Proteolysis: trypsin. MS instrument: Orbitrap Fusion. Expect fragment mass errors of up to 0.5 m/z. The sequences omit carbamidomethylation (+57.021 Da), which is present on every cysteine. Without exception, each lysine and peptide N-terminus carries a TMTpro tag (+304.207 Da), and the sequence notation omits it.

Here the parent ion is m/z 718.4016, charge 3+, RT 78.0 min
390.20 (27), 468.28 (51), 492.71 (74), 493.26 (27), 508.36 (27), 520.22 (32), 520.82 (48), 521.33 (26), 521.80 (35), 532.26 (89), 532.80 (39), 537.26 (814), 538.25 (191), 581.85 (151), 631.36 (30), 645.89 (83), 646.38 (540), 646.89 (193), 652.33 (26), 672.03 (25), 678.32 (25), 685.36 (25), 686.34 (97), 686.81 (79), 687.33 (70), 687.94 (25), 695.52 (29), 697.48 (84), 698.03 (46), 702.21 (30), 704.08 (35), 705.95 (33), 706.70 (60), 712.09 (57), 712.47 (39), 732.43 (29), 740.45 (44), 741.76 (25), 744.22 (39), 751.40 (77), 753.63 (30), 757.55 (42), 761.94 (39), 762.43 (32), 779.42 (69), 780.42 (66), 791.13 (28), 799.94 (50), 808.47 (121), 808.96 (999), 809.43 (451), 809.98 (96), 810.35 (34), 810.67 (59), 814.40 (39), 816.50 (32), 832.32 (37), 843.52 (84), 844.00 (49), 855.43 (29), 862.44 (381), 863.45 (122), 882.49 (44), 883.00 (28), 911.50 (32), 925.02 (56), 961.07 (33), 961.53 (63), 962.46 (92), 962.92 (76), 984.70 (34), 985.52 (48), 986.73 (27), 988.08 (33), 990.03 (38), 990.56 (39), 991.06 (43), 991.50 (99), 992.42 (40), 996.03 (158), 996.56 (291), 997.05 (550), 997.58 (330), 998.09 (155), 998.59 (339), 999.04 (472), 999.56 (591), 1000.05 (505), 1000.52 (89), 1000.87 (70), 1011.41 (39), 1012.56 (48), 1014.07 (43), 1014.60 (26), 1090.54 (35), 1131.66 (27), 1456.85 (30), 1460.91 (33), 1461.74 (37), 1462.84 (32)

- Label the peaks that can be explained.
  y4 (390.20), y5 +F (537.26), y6 +D (652.33), y8 +PL (862.44), y9 +E (991.50), y10 +V (1090.54), y11 2+ +K (761.94), y12 2+ +Y (843.52), b1 +Y (468.28), b2 +Y (631.36), b3 2+ +K (532.26), b4 2+ +V (581.85), b5 2+ +E (646.38), b8 2+ +PLD (808.96), b6-H2O 2+ or b6-NH3 2+ (686.34), y5 M+1 (538.25), y8 M+1 (863.45), y9 M+1 (992.42)

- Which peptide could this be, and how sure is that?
  YYKVEPLDFGGTR, probability 0.99

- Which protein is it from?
  Beta-hexosaminidase (HEXB, A0A5F7ZGX4), residues 464 to 476 (shared; other genes: 1).

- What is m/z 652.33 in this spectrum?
  m/z 652.33 is labelled y6, which refers to the last 6 residues (DFGGTR), charge 1+.